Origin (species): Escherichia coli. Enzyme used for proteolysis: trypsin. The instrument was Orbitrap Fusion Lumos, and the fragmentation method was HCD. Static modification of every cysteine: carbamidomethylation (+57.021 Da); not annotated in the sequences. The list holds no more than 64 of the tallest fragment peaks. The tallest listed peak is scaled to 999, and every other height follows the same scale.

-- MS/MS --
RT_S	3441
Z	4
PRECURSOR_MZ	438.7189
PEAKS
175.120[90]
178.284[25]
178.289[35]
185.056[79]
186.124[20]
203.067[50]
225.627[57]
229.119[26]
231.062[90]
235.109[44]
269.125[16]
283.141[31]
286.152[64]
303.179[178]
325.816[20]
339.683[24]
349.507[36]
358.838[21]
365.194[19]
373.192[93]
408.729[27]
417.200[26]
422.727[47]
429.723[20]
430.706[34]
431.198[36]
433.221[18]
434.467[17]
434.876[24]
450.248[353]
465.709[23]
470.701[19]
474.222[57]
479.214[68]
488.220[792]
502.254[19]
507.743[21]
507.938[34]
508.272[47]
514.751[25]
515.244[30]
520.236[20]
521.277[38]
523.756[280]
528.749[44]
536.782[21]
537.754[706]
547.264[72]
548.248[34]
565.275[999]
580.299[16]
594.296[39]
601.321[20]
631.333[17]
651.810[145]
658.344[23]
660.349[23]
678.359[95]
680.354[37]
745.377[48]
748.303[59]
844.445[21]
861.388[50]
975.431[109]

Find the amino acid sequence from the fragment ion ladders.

For precursor m/z 438.7189 and charge 4+: neutral mass 1750.846 Da.

y fragments, read from the C-terminus, starting with one water and one proton (19.018):
y1 175.120: +156.102 = R
y2 303.179: +128.059 = Q
y3 450.248: +147.069 = F
y4 565.275: +115.027 = D
y5 678.359: +113.084 = L/I
Taking the last y ion from MH+ leaves 1073.49 = a gap of unknown composition

b ladder from the N-terminus, baseline proton = 1.007:
b2 231.062: +230.055 = a gap consistent with D + D
b? 748.303: +517.241 = a gap of unknown composition
b? 861.388: +113.085 = L/I
b? 975.431: +114.043 = N

Across the two ladders, b 975.431 to the complement of y 678.359: 99.07 = V

Together the steps give <gap 230.055><gap 517.241>LNVLDFQR, with each open stretch written as its mass. Mass does not tell L from I, so L stands for either.

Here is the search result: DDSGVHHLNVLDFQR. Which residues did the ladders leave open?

- DD: calculated 230.054, observed 230.055
- SGVHH: calculated 517.240, observed 517.241
Total: 1750.839 Da calculated, 1750.846 Da from the precursor.

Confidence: 99%
Fragment assignments: 175.120 y1, 203.067 a2, 225.627 y3++, 229.119 int. LD, 231.062 b2, 283.141 y4++, 286.152 y2-NH3, 303.179 y2, 325.816 b9+++, 339.683 y5++, 358.838 b10+++, 365.194 int. HLN, 431.198 b8++, 433.221 y3-NH3, 434.467 p-NH3++++, 434.876 b12+++, 450.248 y3, 479.214 b9-H2O++, 488.220 b9++, 502.254 int. HHLN, 507.938 y13+++, 508.272 y13+++ isotope, 528.749 b10-H2O++, 537.754 b10++, 547.264 y4-H2O, 548.248 y4-NH3, 565.275 y4, 594.296 b11++, 631.333 y10-NH3++, 651.810 b12++, 660.349 y5-H2O, 678.359 y5, 748.303 b7, 861.388 b8, 975.431 b9